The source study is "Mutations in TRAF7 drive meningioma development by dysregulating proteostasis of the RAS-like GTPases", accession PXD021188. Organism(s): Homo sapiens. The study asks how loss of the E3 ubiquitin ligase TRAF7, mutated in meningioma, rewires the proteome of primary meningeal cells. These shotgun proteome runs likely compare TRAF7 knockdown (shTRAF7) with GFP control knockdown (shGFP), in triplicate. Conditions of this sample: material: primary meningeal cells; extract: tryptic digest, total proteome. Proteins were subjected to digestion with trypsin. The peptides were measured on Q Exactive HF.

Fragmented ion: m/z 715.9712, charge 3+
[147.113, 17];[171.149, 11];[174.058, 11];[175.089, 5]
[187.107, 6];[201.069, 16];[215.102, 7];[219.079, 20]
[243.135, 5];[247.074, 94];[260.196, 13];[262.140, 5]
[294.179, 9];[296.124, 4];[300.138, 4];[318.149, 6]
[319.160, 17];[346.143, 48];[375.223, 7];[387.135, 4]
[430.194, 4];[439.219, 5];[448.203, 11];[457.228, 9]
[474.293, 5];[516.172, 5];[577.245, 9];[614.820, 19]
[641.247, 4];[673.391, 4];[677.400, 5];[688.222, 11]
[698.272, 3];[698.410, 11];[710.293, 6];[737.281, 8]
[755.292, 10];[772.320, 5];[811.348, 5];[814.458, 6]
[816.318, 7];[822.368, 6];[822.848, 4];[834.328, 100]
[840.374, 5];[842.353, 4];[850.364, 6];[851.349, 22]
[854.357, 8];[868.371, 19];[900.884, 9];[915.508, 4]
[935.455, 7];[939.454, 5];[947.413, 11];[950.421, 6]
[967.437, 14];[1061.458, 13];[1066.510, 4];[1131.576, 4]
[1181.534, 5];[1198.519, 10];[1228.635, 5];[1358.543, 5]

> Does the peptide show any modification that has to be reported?
Yes. Modification list: carbamidomethylation on C9 and carbamidomethylation on C14.

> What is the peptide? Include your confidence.
MDVVGTGQC[+57.0215]HNIPC[+57.0215]EEGDK [very high, 99%]

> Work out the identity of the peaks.
* 147.113 = y1
* 187.107 = int(DV-CO)
* 215.102 = int(DV)
* 219.079 = a2
* 247.074 = b2
* 262.140 = y2
* 318.149 = a3
* 319.160 = y3
* 346.143 = b3
* 387.135 = int(PC[+57.0215]E)
* 430.194 = y4-H2O
* 448.203 = y4
* 516.172 = int(PC[+57.0215]EE)
* 577.245 = y5
* 688.222 = int(PC[+57.0215]EEGD)
* 710.293 = prec-NH3 3+
* 737.281 = y6
* 772.320 = y13 2+
* 816.318 = y7-H2O
* 822.848 = y14 2+
* 834.328 = y7
* 842.353 = y15-H2O 2+
* 851.349 = y15 2+
* 900.884 = y16 2+
* 947.413 = y8
* 950.421 = y17 2+
* 1061.458 = y9
* 1198.519 = y10
* 1358.543 = y11

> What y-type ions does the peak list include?
y1, y2, y3, y4, y5, y6, y7, y8, y9, y10, y11, y13, y14, y15, y16 and y17.

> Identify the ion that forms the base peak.
Assignment for m/z 834.328: y7, i.e. the last 7 residues (PCEEGDK), charge 1+.